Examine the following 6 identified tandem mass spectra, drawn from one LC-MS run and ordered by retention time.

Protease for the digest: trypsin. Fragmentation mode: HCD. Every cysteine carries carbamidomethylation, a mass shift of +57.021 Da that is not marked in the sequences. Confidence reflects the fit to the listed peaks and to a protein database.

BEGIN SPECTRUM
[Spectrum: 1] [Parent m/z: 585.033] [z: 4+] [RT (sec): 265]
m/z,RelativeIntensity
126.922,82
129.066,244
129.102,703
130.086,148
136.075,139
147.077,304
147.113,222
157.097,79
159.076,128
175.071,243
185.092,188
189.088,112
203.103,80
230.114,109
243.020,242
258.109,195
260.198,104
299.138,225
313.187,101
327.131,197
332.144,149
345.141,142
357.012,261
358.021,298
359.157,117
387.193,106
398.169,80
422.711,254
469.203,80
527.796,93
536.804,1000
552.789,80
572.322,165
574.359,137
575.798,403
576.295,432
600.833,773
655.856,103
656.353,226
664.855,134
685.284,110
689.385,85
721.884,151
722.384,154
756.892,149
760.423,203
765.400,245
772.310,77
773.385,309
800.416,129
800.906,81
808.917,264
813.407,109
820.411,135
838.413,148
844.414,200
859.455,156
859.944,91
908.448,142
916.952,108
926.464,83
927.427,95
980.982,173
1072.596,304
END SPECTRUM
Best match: SSTTGADTSSNQGAPSKADEGKIK
Estimated confidence: 99%
Chemical formula: C93H157N29O41 | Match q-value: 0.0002 | Residues whose order the peaks leave open: G5-A6, D7-T8, P15-K17, E20-K22
Peak identities:
536.804  y10(2+)
600.833  y12(2+)
129.102  y1-H2O
147.077  a2
1072.596  y10
808.917  y16(2+)
765.400  y15(2+)
129.066  internal GA
175.071  b2
656.353  y13-NH3(2+)
147.113  y1
760.423  y7
258.109  b3-H2O
185.092  internal PS
980.982  y20(2+)
572.322  y11(2+)
722.384  y14(2+)+i
721.884  y14(2+)
756.892  y15-NH3(2+)
130.086  y1-NH3
908.448  y18-NH3(2+)
345.141  internal TGAD
574.359  y5
664.855  y13(2+)
159.076  internal TG
359.157  b4-H2O
189.088  internal ST
230.114  internal TGA
916.952  y18(2+)
260.198  y2
655.856  y13-H2O(2+)
313.187  internal PSK
527.796  y10-H2O(2+)
689.385  y6
203.103  internal TT
157.097  internal PS-CO

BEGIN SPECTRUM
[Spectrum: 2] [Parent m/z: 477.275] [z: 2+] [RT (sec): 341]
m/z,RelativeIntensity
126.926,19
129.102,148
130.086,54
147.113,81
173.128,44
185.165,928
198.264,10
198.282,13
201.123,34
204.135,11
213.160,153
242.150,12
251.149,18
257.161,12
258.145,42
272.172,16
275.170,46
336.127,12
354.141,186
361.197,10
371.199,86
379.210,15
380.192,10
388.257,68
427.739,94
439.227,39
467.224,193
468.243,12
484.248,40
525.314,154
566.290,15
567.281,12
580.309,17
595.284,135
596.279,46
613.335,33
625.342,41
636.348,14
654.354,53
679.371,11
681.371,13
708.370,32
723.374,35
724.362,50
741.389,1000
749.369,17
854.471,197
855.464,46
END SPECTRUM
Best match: VISEHLQK
Estimated confidence: 99%
Chemical formula: C42H72N12O13 | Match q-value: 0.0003 | Residues whose order the peaks leave open: none
Peak identities:
741.389  y6
185.165  a2
854.471  y7
467.224  internal ISEH
354.141  internal SEH
525.314  y4
213.160  b2
129.102  y1-H2O
427.739  y7(2+)
371.199  y6(2+)
147.113  y1
388.257  y3
130.086  y1-NH3
654.354  y5
724.362  y6-NH3
275.170  y2
173.128  internal IS-CO
258.145  y2-NH3
723.374  y6-H2O
201.123  internal IS
251.149  internal HL
379.210  internal HLQ
566.290  b5
636.348  y5-H2O
257.161  y2-H2O
336.127  internal SEH-H2O
242.150  internal LQ
679.371  b6
380.192  internal EHL

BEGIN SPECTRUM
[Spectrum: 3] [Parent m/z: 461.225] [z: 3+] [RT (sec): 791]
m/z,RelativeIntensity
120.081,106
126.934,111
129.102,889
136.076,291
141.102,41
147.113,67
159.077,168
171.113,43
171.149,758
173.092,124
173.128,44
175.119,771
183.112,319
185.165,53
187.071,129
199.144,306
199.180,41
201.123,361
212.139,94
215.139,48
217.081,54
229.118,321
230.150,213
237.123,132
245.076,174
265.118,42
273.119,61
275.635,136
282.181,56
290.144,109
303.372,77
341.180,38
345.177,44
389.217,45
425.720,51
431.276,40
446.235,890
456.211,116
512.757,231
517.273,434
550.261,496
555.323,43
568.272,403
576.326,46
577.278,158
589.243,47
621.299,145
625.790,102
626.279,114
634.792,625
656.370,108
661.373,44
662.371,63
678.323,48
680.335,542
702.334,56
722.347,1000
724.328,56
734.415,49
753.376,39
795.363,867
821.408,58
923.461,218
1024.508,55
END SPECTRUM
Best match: LDETKDYAGVDR
Estimated confidence: 99%
Chemical formula: C58H92N16O23 | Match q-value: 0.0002 | Residues whose order the peaks leave open: none
Peak identities:
446.235  y4
795.363  y7
175.119  y1
634.792  y11(2+)
680.335  y6
517.273  y5
568.272  y10-H2O(2+)
201.123  a2
229.118  b2
136.076  Y immonium
512.757  y9(2+)
923.461  y8
230.150  internal TK
245.076  internal DE
577.278  y10(2+)
626.279  y11-NH3(2+)
290.144  y2
625.790  y11-H2O(2+)
212.139  internal TK-H2O
273.119  y2-NH3
702.334  b6
1024.508  y9
217.081  internal DE-CO
389.217  y3
345.177  internal TKD

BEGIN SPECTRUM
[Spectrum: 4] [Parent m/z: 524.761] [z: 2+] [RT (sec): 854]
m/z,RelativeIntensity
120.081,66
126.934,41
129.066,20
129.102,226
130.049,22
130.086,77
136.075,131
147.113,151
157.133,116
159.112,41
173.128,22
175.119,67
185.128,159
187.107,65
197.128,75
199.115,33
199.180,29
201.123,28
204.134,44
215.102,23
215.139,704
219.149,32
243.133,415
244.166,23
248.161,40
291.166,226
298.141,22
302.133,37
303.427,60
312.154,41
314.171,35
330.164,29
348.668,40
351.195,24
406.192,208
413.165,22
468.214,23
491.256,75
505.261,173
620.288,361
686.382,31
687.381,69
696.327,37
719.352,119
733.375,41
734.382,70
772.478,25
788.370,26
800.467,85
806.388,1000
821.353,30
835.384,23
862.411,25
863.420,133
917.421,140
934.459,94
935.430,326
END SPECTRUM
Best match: IESVDVDSGK
Estimated confidence: 99%
Chemical formula: C43H73N11O19 | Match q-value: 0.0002 | Residues whose order the peaks leave open: none
Peak identities:
806.388  y8
215.139  a2
243.133  b2
620.288  y6
935.430  y9
129.102  y1-H2O
291.166  y3
406.192  y4
505.261  y5
147.113  y1
917.421  y9-H2O
719.352  y7
130.086  y1-NH3
187.107  y2-NH3
204.134  y2
312.154  b3-H2O
302.133  y6-NH3(2+)
314.171  internal VDV
330.164  b3
788.370  y8-H2O
468.214  y9(2+)
215.102  internal VD

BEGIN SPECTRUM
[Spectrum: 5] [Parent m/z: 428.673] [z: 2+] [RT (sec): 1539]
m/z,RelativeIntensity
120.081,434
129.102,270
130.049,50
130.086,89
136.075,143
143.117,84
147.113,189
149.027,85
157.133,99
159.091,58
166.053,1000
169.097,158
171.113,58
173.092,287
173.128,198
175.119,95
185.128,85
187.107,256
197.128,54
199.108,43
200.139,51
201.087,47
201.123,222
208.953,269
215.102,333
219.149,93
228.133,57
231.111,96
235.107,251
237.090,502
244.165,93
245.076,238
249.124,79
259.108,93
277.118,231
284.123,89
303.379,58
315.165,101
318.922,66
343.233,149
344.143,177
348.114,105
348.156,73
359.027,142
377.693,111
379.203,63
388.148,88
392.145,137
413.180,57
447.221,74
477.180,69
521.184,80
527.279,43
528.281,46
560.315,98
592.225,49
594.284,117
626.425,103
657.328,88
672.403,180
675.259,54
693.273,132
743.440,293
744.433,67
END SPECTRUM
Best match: VDEFEAM(ox)
Estimated confidence: 95%
Chemical formula: C36H53N7O15S | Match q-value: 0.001 | Residues whose order the peaks leave open: V1-D2, F4-E5
Peak identities:
166.053  y1
237.090  y2
120.081  F immonium
215.102  b2
173.092  y2-CH4SO
187.107  a2
344.143  b3
392.145  internal DEF
693.273  y6-CH4SO
521.184  internal DEFE
348.156  internal FEA

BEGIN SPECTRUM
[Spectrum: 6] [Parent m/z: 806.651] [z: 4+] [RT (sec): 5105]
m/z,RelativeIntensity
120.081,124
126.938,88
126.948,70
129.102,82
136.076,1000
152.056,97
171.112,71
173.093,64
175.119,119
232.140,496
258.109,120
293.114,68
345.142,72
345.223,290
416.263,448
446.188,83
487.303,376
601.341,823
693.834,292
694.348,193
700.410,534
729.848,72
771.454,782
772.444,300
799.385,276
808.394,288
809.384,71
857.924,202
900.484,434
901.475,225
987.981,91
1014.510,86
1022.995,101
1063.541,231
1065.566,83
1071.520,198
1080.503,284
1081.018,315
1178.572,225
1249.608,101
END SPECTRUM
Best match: AAAEAHHKAIGSVDSNGVTSAADYEAVNAALGR
Estimated confidence: 90%
Chemical formula: C135H215N43O49 | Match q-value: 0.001 | Residues whose order the peaks leave open: A1-A21
Peak identities:
136.076  Y immonium
601.341  y6
771.454  y8
700.410  y7
232.140  y2
416.263  y4
900.484  y9
487.303  y5
1081.018  b23(2+)
345.223  y3
799.385  b8-NH3
1063.541  y10
1178.572  y11
258.109  internal AAD
175.119  y1
1249.608  y12
987.981  b21(2+)
1014.510  b22-H2O(2+)
345.142  internal SAAD
171.112  internal IG
293.114  internal YE